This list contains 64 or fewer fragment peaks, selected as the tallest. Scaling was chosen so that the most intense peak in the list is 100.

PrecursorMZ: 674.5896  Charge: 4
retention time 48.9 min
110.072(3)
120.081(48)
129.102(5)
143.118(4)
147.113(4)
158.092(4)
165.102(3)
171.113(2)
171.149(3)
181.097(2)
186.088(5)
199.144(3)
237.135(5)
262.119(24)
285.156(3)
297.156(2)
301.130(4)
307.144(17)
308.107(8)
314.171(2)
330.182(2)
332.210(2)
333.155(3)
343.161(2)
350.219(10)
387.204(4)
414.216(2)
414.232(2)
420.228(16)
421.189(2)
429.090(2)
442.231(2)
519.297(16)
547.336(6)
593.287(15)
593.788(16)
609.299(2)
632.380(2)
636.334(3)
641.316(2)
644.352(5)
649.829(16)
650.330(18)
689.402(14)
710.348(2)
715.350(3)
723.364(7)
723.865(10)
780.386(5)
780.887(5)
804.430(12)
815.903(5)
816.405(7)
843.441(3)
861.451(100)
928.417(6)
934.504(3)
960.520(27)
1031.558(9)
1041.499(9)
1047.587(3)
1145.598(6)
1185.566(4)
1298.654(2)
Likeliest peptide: HVIPMNPNTDDLFK[Acetyl]AVGDGIVLC[Carbamidomethyl]K
Estimated probability: 80%
Other contenders: [Acetyl]-HVIPMNPNTDDLFKAVGDGIVLC[Carbamidomethyl]K 10%
The peaks do not settle the modification site.
Organism: Homo sapiens
Peak annotations (best match):
m/z 110.072: H immonium
m/z 120.081: F immonium
m/z 129.102: y1-H2O+
m/z 143.118: K(ac) immonium
m/z 147.113: y1+
m/z 171.113: internal AV
m/z 237.135: b2+
m/z 307.144: y2+
m/z 332.210: b3-H2O+
m/z 343.161: internal AVGD
m/z 350.219: b3+
m/z 420.228: y3+
m/z 519.297: y4+
m/z 632.380: y5+
m/z 689.402: y6+
m/z 804.430: y7+
m/z 843.441: y8-H2O+
m/z 861.451: y8+
m/z 960.520: y9+
m/z 1031.558: y10+

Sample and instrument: The sample under study is from Homo sapiens. Experimental condition: clinical group: histologically normal; time: adult; material: CD4+ T cells; extract: basic reversed-phase peptide fractionation; method: basic reversed-phase fractionation, LTQ Orbitrap Velos; fraction: 13. Digested with trypsin. Dissociation method: HCD.